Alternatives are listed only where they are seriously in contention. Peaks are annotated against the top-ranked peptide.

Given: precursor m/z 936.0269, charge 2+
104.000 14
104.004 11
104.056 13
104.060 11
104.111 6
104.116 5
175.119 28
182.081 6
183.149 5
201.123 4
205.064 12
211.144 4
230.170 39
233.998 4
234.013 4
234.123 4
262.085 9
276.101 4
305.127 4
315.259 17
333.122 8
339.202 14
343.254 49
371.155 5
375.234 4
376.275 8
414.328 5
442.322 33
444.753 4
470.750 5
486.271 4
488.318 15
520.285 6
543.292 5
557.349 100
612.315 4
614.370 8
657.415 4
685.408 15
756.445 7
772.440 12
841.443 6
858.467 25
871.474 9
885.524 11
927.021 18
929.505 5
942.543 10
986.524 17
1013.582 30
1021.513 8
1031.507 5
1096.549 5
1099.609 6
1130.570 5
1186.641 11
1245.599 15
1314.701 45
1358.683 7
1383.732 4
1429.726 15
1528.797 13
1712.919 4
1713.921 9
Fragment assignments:
175.12 → y(1)
201.12 → int. SL
230.17 → tag ion
315.26 → a(1)
339.20 → int. LGAP
343.25 → b(1)
371.16 → int. PGSE
375.23 → y(3)
414.33 → a(2)
442.32 → b(2)
488.32 → y(4)
557.35 → b(3)
614.37 → b(4)
657.42 → a(5)
685.41 → b(5)
772.44 → b(6)
841.44 → y(8)-NH3
858.47 → y(8)
885.52 → b(7)
927.02 → p-H2O++
929.51 → y(9)
942.54 → b(8)
986.52 → y(10)
1013.58 → b(9)
1099.61 → y(11)
1186.64 → y(12)
1314.70 → y(14)
1383.73 → b(13)
1429.73 → y(15)
1528.80 → y(16)
Hits:
  (tmt)-LVDGASLGAPGSEISLR, probability 0.99
Modifications: a TMT 6/10/11-plex tag on the N-terminus
Monoisotopic mass: 1870.0363 Da
Intensity explained: 71%
Order not fixed by the main ion series: P10-E13, S15-L16

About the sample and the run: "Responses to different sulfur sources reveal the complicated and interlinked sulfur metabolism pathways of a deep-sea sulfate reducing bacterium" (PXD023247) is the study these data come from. The sample is from Oceanidesulfovibrio marinus. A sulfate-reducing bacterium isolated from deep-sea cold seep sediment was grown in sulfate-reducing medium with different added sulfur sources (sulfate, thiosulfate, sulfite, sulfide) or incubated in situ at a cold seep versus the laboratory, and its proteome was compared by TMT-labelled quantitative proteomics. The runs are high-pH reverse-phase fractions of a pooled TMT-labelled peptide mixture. Recorded for this sample: run type: fraction series; strain: CS1; material: cells. enzyme=trypsin. How were the spectra acquired? On Q Exactive Plus, using HCD.